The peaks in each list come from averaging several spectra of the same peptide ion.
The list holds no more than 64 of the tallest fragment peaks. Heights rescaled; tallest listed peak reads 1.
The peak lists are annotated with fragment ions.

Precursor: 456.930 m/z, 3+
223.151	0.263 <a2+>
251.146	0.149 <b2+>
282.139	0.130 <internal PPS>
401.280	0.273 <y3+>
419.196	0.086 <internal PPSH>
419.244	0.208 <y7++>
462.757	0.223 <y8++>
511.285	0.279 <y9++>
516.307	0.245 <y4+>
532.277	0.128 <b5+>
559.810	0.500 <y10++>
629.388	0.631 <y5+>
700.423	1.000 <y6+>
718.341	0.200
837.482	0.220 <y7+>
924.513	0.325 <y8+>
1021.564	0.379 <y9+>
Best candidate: HIPPSHALDLIR
Match confidence: firm
Other contenders: -
PTMs: none | Monoisotopic mass: 1367.7674 Da

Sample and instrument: The sample under study is from Zea mays. The peptide ions were fragmented by CID.